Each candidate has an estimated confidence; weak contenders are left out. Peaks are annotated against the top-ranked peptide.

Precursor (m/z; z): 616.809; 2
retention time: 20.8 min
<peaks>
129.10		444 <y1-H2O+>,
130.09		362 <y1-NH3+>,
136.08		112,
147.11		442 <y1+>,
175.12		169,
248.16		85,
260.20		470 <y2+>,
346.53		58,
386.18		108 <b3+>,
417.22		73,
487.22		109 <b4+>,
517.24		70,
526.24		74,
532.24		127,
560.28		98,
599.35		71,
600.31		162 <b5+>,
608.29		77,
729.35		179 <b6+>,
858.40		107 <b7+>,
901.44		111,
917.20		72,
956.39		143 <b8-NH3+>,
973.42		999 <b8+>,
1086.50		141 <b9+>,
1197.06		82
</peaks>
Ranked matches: {"RNDTLEEDLK": "high"}
Modifications: none; Bond coverage: 7 of 9; Neutral mass: 1231.603 Da

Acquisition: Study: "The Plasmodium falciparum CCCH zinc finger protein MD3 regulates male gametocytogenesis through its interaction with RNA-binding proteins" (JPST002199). BioID proximity labelling in gametocytes, streptavidin enrichment of biotinylated proteins, then LC-MS/MS proteomics. Recorded for this sample: organism: Plasmodium falciparum. The digest was prepared with trypsin. The data were collected using HCD fragmentation.